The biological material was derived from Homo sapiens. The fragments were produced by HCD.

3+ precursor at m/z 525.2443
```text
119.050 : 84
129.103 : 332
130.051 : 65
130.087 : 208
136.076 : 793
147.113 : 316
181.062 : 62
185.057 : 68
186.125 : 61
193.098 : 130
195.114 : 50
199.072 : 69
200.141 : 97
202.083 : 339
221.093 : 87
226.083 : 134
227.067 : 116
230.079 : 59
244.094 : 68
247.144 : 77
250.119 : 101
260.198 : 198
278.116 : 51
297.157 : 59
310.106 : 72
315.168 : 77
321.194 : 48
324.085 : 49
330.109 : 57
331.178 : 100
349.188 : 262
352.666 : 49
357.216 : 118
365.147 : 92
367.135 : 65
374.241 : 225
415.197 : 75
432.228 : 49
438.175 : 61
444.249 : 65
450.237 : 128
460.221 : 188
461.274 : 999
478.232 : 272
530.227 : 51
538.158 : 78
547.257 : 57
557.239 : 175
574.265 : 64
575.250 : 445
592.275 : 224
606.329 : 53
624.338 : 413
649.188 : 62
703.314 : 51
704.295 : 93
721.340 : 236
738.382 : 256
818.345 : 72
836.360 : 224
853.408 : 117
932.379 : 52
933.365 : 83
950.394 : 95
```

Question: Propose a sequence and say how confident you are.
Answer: KGYENEDNYSNIK
Confidence: confident, 99%

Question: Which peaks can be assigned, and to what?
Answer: 147.11 y1, 260.20 y2, 374.24 y3, 461.27 y4, 624.34 y5, 738.38 y6, 853.41 y7, 186.13 b2, 349.19 b3, 478.23 b4, 592.28 b5, 950.39 b8, 129.10 y1-H2O, 130.09 y1-NH3, 357.22 y3-NH3, 444.25 y4-NH3, 606.33 y5-H2O, 331.18 b3-H2O, 460.22 b4-H2O, 574.27 b5-H2O, 575.25 b5-NH3, 703.31 b6-H2O, 704.30 b6-NH3, 932.38 b8-H2O, 933.37 b8-NH3, 321.19 a3, 450.24 a4, 193.10 internal GY-CO, 202.08 internal SN, 221.09 internal GY, 226.08 internal EN-H2O, 230.08 internal DN, 244.09 internal EN, 250.12 internal NY-CO, 278.12 internal NY, 297.16 internal SNI-H2O, 315.17 internal SNI, 365.15 internal NYS, 136.08 imm Y

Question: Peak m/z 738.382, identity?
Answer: The peak at m/z 738.382 is y6: the last 6 residues (NYSNIK), charge 1+.

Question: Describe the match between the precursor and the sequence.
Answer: The mass error is +3.5 ppm, as the calculated m/z is 525.2425.